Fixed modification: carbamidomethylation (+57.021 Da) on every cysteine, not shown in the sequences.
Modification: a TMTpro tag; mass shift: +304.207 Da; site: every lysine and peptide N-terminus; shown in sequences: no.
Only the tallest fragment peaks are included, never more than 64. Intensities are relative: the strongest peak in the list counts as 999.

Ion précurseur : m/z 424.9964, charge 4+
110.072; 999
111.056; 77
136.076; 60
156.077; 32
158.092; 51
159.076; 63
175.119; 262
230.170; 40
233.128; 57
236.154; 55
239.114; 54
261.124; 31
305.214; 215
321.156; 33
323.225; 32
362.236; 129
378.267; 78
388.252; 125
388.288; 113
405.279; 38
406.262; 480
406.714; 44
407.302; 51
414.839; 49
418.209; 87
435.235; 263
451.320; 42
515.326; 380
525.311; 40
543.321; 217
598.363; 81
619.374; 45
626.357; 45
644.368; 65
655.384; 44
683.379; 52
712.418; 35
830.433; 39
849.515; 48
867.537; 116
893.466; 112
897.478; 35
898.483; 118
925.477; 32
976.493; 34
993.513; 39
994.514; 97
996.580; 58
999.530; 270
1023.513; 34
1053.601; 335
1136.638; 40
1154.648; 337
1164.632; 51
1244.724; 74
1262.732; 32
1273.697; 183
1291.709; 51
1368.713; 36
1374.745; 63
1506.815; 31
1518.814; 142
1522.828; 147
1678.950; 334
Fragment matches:
175.119 y1+
435.235 y3+
867.537 y4+
996.580 y5+
1053.601 y6+
1154.648 y7+
1291.709 y8+
406.262 b1+
543.321 b2+
644.368 b3+
830.433 b5+
1262.732 b6+
158.092 y1-NH3+
321.156 y2-NH3+
418.209 y3-NH3+
1136.638 y7-H2O+
1273.697 y8-H2O+
525.311 b2-H2O+
626.357 b3-H2O+
683.379 b4-H2O+
406.714 b5-H2O++
1244.724 b6-H2O+
378.267 a1+
515.326 a2+
159.076 internal TG
233.128 internal PY-CO
239.114 internal HT
261.124 internal PY
619.374 internal GEK
110.072 imm. H
136.076 imm. Y
305.214 cleaved tag
Peptide matches:
#1 THTGEKPYR	99%
Mods: only the fixed ones; Elemental formula: C63[13C]14H123N17[15N]4O21; Calculated mass: 1695.9553 Da; Error: +0.7 ppm; Matched intensity: 66%; Backbone bonds with an ion: 7 of 8; Precursor neutral mass: 1695.956 Da; Residues whose order the peaks leave open: P7-Y8

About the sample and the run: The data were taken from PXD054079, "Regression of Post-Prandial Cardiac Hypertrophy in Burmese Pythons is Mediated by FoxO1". Sample organism: Python bivittatus. Recorded for this sample: material: heart ventricle tissue; mixed: pooled feeding timepoints (TMT multiplex). Digestion was done with trypsin. Instrument used: Q Exactive HF-X. Fragments with a clear isotope pattern were recalculated as singly charged ions.